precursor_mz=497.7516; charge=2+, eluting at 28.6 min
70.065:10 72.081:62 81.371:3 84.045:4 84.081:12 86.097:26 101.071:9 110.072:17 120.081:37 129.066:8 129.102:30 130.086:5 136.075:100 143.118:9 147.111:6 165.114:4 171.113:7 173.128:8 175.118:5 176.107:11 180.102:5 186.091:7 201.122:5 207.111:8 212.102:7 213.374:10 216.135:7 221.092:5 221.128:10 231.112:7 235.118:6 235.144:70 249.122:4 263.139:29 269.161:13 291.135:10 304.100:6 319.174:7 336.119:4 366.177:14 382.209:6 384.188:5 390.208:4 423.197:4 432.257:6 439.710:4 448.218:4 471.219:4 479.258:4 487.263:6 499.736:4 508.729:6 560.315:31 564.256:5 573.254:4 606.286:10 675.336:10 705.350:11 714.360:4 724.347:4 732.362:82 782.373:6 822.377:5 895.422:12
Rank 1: VYGDGALGSR
Reliability: very high
Not ruled out: nothing close
PTMs: none
Formula: C42H67N13O15
Calculated monoisotopic mass: 993.4880 Da
Precursor mass error: +0.7 ppm
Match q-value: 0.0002
Neutral mass: 993.489 Da
Peak identities: 72.081 = immonium V, 86.097 = immonium L/I, 101.071 = GA-CO internal, 129.066 = GA internal, 136.075 = immonium Y, 143.118 = LG-CO internal, 171.113 = LG internal, 175.118 = y1+, 221.092 = YG internal, 235.144 = a2+, 263.139 = b2+, 319.174 = y3+, 336.119 = YGD internal, 432.257 = y4+, 439.710 = y9-NH3++, 448.218 = y9++, 560.315 = y6+, 675.336 = y7+, 714.360 = y8-H2O+, 732.362 = y8+, 895.422 = y9+

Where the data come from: Taxonomy: Maribacter sp. MAR_2009_72. The sample: strain: MAR_2009_72 (DSM 29384); material: cells; medium: HaHa_100V with 0.3 g/L casamino acids; treatment: galactose; dose: 2 g/L; time: harvest at OD600 0.25. Proteolytic enzyme: trypsin. Acquisition details: instrument Q Exactive HF, fragmentation HCD.